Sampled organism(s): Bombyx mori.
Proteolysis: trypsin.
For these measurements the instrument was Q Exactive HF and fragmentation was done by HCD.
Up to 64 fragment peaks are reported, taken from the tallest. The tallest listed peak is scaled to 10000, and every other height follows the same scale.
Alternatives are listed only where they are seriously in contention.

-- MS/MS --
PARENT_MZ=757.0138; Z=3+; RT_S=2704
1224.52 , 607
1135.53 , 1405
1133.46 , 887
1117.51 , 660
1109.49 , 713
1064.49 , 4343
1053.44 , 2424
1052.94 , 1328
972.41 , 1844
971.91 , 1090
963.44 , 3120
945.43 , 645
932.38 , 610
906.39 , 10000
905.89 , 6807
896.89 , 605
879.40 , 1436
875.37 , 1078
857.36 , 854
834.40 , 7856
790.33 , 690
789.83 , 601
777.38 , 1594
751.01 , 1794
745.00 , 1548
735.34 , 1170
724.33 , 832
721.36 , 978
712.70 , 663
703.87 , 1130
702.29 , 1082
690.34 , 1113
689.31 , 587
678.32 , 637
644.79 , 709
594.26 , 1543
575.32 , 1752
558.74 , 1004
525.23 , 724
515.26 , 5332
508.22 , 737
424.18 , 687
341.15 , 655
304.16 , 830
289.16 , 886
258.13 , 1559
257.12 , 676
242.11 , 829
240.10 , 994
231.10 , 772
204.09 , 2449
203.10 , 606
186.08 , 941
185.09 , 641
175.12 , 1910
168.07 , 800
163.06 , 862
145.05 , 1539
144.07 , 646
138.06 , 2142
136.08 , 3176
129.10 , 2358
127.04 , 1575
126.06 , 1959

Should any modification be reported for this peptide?
Negative.

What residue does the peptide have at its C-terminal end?
Arginine, R.

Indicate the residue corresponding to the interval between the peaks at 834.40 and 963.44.
Spacing 129.04 -> glutamate (E), residue mass 129.04.

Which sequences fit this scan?
QQTTTEGETGTATEGSDTAVER (confidence 99%)

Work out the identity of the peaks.
- 175.12: y1
- 304.16: y2
- 575.32: y5
- 690.34: y6
- 777.38: y7
- 834.40: y8
- 963.44: y9
- 1064.49: y10
- 1135.53: y11
- 257.12: b2
- 689.31: b6
- 875.37: b8
- 945.43: y9-H2O
- 1117.51: y11-H2O
- 896.89: y18-H2O^2
- 240.10: b2-NH3
- 341.15: b3-NH3
- 857.36: b8-H2O
- 751.01: parent-H2O^3

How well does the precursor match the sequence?
Against the calculated m/z of 757.0069, the error is +9.1 ppm.

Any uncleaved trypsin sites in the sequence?
Missed sites: 0.

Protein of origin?
26S proteasome non-ATPase regulatory subunit 4 (778515, Q2F5X3), residues 241 to 262.